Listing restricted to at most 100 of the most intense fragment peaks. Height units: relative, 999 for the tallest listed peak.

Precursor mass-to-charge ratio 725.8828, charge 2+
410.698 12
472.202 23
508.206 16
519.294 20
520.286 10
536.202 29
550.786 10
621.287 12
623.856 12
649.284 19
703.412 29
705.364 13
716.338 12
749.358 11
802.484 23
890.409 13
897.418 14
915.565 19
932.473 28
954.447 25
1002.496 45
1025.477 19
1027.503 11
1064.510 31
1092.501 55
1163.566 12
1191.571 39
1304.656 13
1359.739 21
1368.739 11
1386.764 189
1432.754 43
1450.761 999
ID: M(ox)GGHHIVALC(cam)VLK
Certainty: confident, 99%
Could also be: nothing close
Calculated mass: 1449.7585 Da
Precursor error: -5.1 ppm
Explained intensity: 74%
Bonds covered: 8 of 12
Protein match: Hypoxanthine-guanine phosphoribosyltransferase (Hprt1, P00493)
Measured neutral mass: 1449.751 Da
Cleavage: one end was not made by the enzyme
Order taken from the database: M1-G2, G3-H5, A8-L9
Peaks accounted for:
m/z 472.202: b5-CH4SO
m/z 508.206: a5
m/z 519.294: y4
m/z 536.202: b5
m/z 621.287: a6
m/z 623.856: y11++
m/z 649.284: b6
m/z 703.412: y6
m/z 802.484: y7
m/z 915.565: y8
m/z 932.473: b9
m/z 1064.510: a10
m/z 1092.501: b10
m/z 1191.571: b11
m/z 1304.656: b12
m/z 1450.761: parent

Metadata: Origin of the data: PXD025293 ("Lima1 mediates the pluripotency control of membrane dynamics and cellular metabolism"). The sample analysed here came from Mus musculus. Proteolysis was carried out with trypsin. MS instrument: timsTOF Pro. Charge deconvolution was applied to those fragments whose charge was readable.